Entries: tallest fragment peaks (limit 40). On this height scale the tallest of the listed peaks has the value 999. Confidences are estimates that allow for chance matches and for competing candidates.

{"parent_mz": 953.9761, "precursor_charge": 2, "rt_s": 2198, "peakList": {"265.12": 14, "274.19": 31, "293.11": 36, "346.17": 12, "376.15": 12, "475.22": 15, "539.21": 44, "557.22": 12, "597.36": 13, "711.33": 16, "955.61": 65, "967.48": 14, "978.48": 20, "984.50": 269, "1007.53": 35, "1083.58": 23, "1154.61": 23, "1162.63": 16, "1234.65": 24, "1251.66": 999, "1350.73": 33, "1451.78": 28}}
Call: YEYTVPAVPGAQEIDVR (almost certain)
Elemental formula: C86H131N21O28 | Matched intensity: 88% | From protein: Enoyl reductase (ER) domain-containing protein (PPAR00522_LOCUS15430, A0A7S0VAU5) | Position in protein: 98-114 | Neutral mass: 1905.938 Da | Order taken from the database: Y1-E2, P9-D15, V16-R17
Matched peaks: y2 (274.19), y9 (984.50), y10 (1083.58), y11 (1154.61), y12 (1251.66), y13 (1350.73), y14 (1451.78), b2 (293.11), b4 (557.22), y9-NH3 (967.48), y12-NH3 (1234.65), b4-H2O (539.21), a2 (265.12)

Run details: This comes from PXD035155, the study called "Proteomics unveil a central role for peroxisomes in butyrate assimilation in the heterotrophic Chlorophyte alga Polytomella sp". The sample analysed here came from Polytomella sp. SAG 198.80. Proteolytic enzyme: trypsin. The spectra were recorded on Q Exactive HF.